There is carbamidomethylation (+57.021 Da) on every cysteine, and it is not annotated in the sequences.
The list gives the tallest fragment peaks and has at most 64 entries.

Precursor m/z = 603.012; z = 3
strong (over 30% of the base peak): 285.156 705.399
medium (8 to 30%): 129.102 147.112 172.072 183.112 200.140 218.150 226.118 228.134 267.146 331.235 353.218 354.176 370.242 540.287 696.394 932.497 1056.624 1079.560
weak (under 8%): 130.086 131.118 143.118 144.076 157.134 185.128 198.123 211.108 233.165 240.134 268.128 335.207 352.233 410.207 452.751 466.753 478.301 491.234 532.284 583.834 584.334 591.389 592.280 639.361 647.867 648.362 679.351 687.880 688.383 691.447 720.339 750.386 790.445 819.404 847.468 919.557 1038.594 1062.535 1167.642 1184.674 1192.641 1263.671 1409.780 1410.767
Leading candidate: INGIPQQHTQVLFIAK
Reliability: 99%
Next best: none close
Mods: none
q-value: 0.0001
Source protein: Cell adhesion molecule CEACAM5 (CEACAM5, P06731)
Protein positions: 629-644
Protein's organism: Homo sapiens
Neutral mass: 1806.014 Da
Peak labels: y12²⁺ at 705.399, b3 at 285.156, y2 at 218.150, b2 at 228.134, int(PQ) at 226.118, y9 at 1056.624, y1 at 147.112, int(NG) at 172.072, int(PQQ) at 354.176, y1-H2O at 129.102, y12-H2O²⁺ at 696.394, a2 at 200.140, b3-H2O at 267.146, y3 at 331.235, b2-NH3 at 211.108, y8 at 919.557, y10 at 1184.674, y1-NH3 at 130.086, y4 at 478.301, y14²⁺ at 790.445, y12 at 1409.780, y11-NH3²⁺ at 648.362, y15²⁺ at 847.468, y5 at 591.389, int(IA) at 185.128, int(PQ-CO) at 198.123, y10-NH3²⁺ at 584.334, int(PQQH) at 491.234, int(IA-CO) at 157.134, b3-NH3 at 268.128, y10-H2O²⁺ at 583.834, int(PQQHTQ) at 720.339, y11-H2O²⁺ at 647.867, y10-NH3 at 1167.642, int(PQQHT) at 592.280, int(NG-CO) at 144.076, y9-H2O at 1038.594

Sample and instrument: Digestion: trypsin.